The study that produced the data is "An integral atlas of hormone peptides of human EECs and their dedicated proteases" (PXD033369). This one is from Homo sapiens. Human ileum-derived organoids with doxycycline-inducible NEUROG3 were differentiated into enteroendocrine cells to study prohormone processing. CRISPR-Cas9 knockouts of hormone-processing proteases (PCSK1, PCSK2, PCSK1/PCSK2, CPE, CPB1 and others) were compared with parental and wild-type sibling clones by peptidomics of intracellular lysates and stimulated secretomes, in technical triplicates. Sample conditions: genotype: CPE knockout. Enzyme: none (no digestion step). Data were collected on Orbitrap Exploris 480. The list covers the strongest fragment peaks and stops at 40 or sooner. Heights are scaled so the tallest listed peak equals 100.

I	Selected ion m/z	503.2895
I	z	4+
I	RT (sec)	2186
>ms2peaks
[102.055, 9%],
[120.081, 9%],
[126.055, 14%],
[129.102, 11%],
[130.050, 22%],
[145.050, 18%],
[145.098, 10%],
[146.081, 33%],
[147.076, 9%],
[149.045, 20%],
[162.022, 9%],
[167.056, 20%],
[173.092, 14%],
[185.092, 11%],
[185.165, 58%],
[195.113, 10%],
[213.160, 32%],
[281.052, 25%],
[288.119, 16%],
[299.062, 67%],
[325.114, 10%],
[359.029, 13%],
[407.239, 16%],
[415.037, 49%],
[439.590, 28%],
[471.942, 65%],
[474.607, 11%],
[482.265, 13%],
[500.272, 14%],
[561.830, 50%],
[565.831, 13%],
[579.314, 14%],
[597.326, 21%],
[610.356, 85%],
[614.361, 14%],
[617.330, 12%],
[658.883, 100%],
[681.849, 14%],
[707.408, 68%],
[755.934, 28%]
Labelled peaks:
102.055	immonium E
145.098	int. TA-CO
173.092	int. TA
185.165	a2
195.113	int. PP
213.160	b2
288.119	int. TAD
407.239	y11^3
439.590	y12^3
471.942	y13^3
482.265	b5-H2O
500.272	b5
561.830	y10^2
579.314	b6-H2O
597.326	b6
610.356	y11^2
658.883	y12^2
707.408	y13^2
755.934	y14^2
Peptide call: VLTADPPPPPLPAERGRRA
Confidence in the match: 0.90
Modified residues: none | Chemical formula: C89H148N28O25 | Calculated monoisotopic mass: 2009.1170 Da | Matched intensity: 62% | Bond coverage: 6 of 18 | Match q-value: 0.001 | Observed mass: 2009.129 Da